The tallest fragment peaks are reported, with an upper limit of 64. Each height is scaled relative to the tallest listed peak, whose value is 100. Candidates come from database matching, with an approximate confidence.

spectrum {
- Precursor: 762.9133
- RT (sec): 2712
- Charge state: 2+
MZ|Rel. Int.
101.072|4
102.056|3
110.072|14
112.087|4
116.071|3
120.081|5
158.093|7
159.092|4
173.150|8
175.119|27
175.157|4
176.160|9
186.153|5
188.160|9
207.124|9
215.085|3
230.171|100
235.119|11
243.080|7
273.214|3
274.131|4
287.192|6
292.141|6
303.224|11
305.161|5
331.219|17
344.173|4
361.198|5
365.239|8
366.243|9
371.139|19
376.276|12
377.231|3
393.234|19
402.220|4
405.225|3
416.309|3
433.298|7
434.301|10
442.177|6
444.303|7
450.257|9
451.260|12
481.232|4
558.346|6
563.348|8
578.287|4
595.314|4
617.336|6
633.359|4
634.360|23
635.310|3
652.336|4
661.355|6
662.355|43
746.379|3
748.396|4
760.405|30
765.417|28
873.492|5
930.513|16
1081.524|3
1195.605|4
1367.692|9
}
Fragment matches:
y1 +R 175.119
y2 +W 361.198
y4 +PH 595.314
y5 +G 652.336
y6 +L 765.417
y9 +NSD 1081.524
b1 +(+229.16)-T 331.219
b2 +L 444.303
b3 +N 558.346
b5 +SD 760.405
b6 +L 873.492
b7 +G 930.513
y1-NH3 158.093
y2-NH3 344.173
y3-NH3 481.232
y4-NH3 578.287
y5-NH3 635.310
y6-NH3 748.396
a1 303.224
a2 416.309
int(GPH) 292.141
int(LGPH) 405.225
imm. H 110.072
imm. R-NH3 112.087
imm. W 159.092
cleaved tag 230.171
Proposed sequence: (+229.16)-TLNSDLGPHWR (firm)
Monoisotopic mass: 1523.8048 Da
Intensity explained: 50%
Bonds covered: 8 of 10
Protein: Atypical kinase COQ8A, mitochondrial (Coq8a, Q60936)

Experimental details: This sample is of Mus musculus origin. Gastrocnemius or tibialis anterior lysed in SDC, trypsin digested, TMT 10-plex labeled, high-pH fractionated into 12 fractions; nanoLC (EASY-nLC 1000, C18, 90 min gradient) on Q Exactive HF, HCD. Sample details: material: skeletal muscle. Proteolysis: trypsin. Instrument of acquisition: Q Exactive HF.